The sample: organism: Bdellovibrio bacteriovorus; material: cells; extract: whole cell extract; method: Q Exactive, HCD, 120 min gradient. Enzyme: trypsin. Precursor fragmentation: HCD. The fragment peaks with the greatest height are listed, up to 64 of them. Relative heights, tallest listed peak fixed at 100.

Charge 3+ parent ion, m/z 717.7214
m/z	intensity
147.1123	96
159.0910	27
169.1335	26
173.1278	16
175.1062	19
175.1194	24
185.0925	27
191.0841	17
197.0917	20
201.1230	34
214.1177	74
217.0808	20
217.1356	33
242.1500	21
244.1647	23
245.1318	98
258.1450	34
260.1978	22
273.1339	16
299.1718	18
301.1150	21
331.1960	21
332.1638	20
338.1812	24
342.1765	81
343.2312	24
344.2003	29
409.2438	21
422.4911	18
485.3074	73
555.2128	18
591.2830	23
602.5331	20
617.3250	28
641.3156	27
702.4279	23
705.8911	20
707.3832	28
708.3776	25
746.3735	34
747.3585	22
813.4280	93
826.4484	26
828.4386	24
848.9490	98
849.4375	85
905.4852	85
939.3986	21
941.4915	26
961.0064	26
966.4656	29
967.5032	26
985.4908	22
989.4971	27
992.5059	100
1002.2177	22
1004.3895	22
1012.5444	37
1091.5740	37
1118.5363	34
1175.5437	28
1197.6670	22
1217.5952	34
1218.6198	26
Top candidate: VNQLASEVNALK(cm)HENSVLK, probability 40%
Precursor neutral mass: 2150.142 Da
Interpreted peaks:
- y(1), 147.11
- y(2), 260.20
- y(7), 826.45
- y(8), 1012.54
- y(14)^2+, 813.43
- y(15)^2+, 848.95
- y(16)^2+, 905.49
- b(2), 214.12
- b(3), 342.18
- y(17)-17^2+, 961.01
- b(2)-17, 197.09
- NAL internal, 299.17